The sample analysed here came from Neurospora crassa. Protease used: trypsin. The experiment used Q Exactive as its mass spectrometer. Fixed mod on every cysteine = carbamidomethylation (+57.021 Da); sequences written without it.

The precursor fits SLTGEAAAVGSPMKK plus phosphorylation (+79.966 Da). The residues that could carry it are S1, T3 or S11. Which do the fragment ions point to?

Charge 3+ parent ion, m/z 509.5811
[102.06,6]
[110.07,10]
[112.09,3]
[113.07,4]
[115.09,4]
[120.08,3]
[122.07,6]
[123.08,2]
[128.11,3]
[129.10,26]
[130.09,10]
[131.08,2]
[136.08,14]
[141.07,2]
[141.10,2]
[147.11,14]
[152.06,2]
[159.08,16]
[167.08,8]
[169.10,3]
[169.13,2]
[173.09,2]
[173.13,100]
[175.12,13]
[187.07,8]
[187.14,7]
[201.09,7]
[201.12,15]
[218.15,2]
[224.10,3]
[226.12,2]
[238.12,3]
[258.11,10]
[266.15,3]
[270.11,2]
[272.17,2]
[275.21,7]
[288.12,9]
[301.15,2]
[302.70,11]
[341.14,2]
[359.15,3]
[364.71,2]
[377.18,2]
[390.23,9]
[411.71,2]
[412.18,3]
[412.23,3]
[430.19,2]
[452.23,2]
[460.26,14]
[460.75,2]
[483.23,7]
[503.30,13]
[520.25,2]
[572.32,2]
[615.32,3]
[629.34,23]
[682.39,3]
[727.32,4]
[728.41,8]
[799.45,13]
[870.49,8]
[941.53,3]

The assignment to S11 agrees with y10(2+) at 520.25 and y6 at 727.32, while the assignment to T3 does not. The modification must be on S11, not on S1, to fit b2 at 201.12, y10(2+) at 520.25 and y6 at 727.32. The site turns out to be S11: SLTGEAAAVGS(ph)PMKK.

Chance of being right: 99%
Fragment ions: 102.06 = imm. E; 129.10 = y1-H2O; 130.09 = y1-NH3; 131.08 = int. TG-CO; 141.07 = int. TG-H2O; 147.11 = y1; 159.08 = int. TG; 173.09 = int. EA-CO; 173.13 = a2; 187.07 = int. GE; 201.09 = int. EA; 201.12 = b2; 258.11 = int. GEA; 270.11 = int. TGE-H2O; 275.21 = y2; 288.12 = int. TGE; 364.71 = y7-H3PO4(2+); 503.30 = y4; 520.25 = y10(2+); 572.32 = y5-H3PO4; 629.34 = y6-H3PO4; 727.32 = y6; 728.41 = y7-H3PO4; 799.45 = y8-H3PO4; 870.49 = y9-H3PO4; 941.53 = y10-H3PO4